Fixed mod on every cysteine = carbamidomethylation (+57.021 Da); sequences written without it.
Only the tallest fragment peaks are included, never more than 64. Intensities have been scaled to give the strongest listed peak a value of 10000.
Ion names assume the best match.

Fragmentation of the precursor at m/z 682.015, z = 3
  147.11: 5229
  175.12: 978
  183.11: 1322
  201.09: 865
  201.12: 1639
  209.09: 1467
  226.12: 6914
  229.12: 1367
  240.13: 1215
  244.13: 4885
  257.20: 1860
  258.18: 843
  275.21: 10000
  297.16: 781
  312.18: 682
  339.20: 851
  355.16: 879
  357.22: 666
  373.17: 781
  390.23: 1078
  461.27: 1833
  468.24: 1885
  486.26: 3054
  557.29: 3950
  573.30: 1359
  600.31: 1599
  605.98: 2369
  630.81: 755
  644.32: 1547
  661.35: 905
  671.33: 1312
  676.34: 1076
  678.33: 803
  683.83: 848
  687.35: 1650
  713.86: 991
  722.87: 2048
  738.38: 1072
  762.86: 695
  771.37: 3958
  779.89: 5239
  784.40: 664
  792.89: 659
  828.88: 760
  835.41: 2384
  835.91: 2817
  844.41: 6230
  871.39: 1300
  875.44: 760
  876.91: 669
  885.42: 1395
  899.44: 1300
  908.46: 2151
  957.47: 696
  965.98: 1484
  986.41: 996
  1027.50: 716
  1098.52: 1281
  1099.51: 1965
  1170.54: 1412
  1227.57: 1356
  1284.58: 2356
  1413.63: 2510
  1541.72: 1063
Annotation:
147.11 → y1 +K
275.21 → y2 +K
390.23 → y3 +D
461.27 → y4 +A
661.35 → y6 +AE
573.30 → y10++
630.81 → y11++ +D
687.35 → y12++ +L
722.87 → y13++ +A
779.89 → y14++ +N
844.41 → y15++ +E
908.46 → y16++ +K
605.98 → y16+++
965.98 → y17++ +D
229.12 → b2 +LD
357.22 → b3 +K
486.26 → b4 +E
671.33 → b6 +NA
899.44 → b8 +LD
885.42 → b16++
257.20 → y2-H2O
258.18 → y2-NH3
644.32 → y6-NH3
835.41 → y15-H2O++
835.91 → y15-NH3++
957.47 → y17-NH3++
339.20 → b3-H2O
468.24 → b4-H2O
876.91 → b16-NH3++
201.12 → a2
676.34 → prec-NH3+++
201.09 → int(AE)
244.13 → int(DK)
355.16 → int(DKE-H2O)
373.17 → int(DKE)
Peptide candidates:
1. LDKENALDRAEQAEADKK (50%)
2. LDKENAIDRAEQAEADKK (50%)
The sequence fits with Ile and with Leu.

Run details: Source organism: Homo sapiens. Conditions of this sample: material: lung tissue; clinical group: lung squamous cell carcinoma tumor; method: label-free LC-MS/MS, Q Exactive, basic reversed-phase fractionation; fraction: bRPLC fraction 09. enzyme=trypsin. For these spectra the fragmentation method was HCD.